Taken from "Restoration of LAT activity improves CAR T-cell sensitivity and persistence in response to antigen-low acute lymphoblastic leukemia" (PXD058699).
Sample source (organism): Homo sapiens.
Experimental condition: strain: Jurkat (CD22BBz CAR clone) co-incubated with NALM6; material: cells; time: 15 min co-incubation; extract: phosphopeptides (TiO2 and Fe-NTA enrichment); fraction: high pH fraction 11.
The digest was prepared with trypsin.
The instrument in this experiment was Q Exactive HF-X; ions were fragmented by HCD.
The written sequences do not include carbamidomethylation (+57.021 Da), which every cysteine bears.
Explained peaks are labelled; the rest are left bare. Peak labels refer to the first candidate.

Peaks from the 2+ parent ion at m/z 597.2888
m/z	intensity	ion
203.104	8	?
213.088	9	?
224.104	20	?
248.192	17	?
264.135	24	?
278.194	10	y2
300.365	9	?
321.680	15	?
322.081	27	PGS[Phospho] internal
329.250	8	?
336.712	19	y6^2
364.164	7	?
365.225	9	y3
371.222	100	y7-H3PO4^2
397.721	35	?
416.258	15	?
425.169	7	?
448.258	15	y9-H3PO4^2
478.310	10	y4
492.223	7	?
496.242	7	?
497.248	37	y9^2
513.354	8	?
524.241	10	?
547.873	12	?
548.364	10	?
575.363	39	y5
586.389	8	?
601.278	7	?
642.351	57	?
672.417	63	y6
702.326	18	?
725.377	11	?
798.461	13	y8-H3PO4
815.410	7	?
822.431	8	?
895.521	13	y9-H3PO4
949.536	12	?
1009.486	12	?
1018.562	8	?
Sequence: EAPGS[Phospho]PPLSPR[Label:13C(6)]
Probability correct: 0.99
Mods: phosphorylation on S5 and a heavy SILAC label on R11; Elemental formula: C42[13C]6H79N14O19P; Error: +3.8 ppm; Matched intensity: 48%; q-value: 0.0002; Protein: B-cell CLL/lymphoma 9-like protein (BCL9L, Q86UU0); Residues: 17-27; Taxon: Homo sapiens; Measured neutral mass: 1192.563 Da; Order taken from the database: E1-A2, P3-S5, P10-R11